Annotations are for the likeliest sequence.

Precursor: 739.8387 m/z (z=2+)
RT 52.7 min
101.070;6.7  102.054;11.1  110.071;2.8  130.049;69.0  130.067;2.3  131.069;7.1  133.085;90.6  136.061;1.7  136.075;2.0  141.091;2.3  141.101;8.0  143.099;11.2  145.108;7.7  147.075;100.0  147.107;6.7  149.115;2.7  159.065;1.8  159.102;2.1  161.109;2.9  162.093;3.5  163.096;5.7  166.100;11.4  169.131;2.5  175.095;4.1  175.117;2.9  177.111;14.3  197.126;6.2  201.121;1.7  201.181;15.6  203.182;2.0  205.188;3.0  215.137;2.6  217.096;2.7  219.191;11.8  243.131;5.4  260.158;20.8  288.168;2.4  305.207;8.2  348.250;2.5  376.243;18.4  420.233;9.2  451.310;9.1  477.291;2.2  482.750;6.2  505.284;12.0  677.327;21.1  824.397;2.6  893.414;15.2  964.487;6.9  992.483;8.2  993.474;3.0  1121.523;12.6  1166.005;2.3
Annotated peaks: 147.075 y1+ | 260.158 y2+ | 376.243 b1+ | 505.284 b2+ | 677.327 b4+ | 824.397 b5+ | 130.049 y1-NH3+ | 243.131 y2-NH3+ | 893.414 b6-H3PO4+ | 992.483 b7-H3PO4+ | 1121.523 b8-H3PO4+ | 348.250 a1+ | 477.291 a2+ | 101.070 Imm-Q | 102.054 Imm-E | 305.207 cleaved tag
Suggested sequence: (itraq8)-AEGDFS(ph)VELQ
Confidence: secure, 99%
Could also be: -

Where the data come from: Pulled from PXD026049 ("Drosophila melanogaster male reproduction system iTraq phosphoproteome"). Organism(s): Drosophila melanogaster. The study asks how Wolbachia (wMel) infection changes the phosphoproteome of the male reproductive system of Drosophila melanogaster, in relation to spermatogenesis. Male reproductive systems from Wolbachia-infected flies and uninfected (Wolbachia-free) flies were compared in three biological replicates each using iTRAQ labelling and phosphopeptide enrichment. Experimental condition: material: male reproductive system (testis, accessory gland, ejaculatory duct, ejaculatory bulb); extract: TiO2 phosphopeptide enrichment; mixed conditions: Wolbachia wMel-infected and uninfected males, 3 replicates each. Digestion protease: trypsin. The fragmentation method was HCD, and the measurements were made on Q Exactive HF.